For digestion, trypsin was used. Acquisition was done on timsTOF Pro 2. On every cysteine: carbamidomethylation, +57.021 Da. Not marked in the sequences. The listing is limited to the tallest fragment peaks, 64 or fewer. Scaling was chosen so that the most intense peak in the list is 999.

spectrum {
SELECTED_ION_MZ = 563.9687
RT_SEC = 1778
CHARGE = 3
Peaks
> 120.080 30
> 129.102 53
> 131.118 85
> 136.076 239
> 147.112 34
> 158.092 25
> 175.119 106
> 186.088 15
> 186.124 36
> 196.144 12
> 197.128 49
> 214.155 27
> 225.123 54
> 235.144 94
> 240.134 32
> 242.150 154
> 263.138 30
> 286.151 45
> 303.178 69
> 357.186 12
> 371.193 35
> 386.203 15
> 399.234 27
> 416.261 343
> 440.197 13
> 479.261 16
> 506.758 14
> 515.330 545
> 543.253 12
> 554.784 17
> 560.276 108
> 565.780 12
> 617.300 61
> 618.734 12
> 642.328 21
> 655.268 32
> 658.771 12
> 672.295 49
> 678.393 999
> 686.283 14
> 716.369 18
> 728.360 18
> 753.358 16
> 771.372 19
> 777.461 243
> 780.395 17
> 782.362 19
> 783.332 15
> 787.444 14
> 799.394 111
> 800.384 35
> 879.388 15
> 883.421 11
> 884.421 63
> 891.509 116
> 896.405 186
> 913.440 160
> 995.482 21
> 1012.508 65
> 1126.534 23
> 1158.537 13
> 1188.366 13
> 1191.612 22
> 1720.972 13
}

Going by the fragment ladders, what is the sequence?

Converting the precursor at m/z 563.9687 (3+) to neutral mass gives 1688.884 Da.

y ladder from the C-terminus, baseline water + proton = 19.018:
y1 175.119: +156.101 = R
y2 303.178: +128.059 = Q
y3 416.261: +113.083 = L/I
y4 515.330: +99.069 = V
y5 678.393: +163.063 = Y
y6 777.461: +99.068 = V
y7 891.509: +114.048 = N
y? 1191.612: +300.103 = possibly H + Y, or N + W
Last y ion to MH+: 498.28 = residues not identified by this step

With a proton (1.007) as the starting point, the b ladder from the N-terminus reads:
b2 242.150: +241.143 = possibly L/I + Q
b3 371.193: +129.043 = E
b? 728.360: +357.167 = residues not identified by this step
b? 799.394: +71.034 = A
b? 913.440: +114.046 = N
b? 1012.508: +99.068 = V

Between the cleavages of b 371.193 and y 1191.612, by the precursor mass: 128.09 = K
Between the cleavages of b 728.360 and y 1191.612, by the precursor mass: 229.07 = possibly D + N

The steps fix <gap 241.143>EK<gap 229.07>ANVYVLQR, where a mass stands for residues that they leave open. L is written for L/I.

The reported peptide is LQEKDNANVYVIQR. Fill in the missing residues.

LQ accounts for the 241.143 gap (calc. 241.143).
DN accounts for the 229.07 gap (calc. 229.070).
Total: 1688.885 Da calculated, 1688.884 Da from the precursor.

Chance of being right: 99%
Assigned peaks: 175.119 [y1+], 303.178 [y2+], 416.261 [y3+], 515.330 [y4+], 678.393 [y5+], 777.461 [y6+], 891.509 [y7+], 1191.612 [y10+], 242.150 [b2+], 371.193 [b3+], 728.360 [b6+], 799.394 [b7+], 913.440 [b8+], 1012.508 [b9+], 506.758 [b9++], 158.092 [y1-NH3+], 286.151 [y2-NH3+], 399.234 [y3-NH3+], 716.369 [y12-NH3++], 780.395 [y13-NH3++], 225.123 [b2-NH3+], 782.362 [b7-NH3+], 896.405 [b8-NH3+], 995.482 [b9-NH3+], 1158.537 [b10-NH3+], 214.155 [a2+], 186.088 [internal NA], 235.144 [internal VY-CO], 263.138 [internal VY], 386.203 [internal QEK], 136.076 [immonium Y]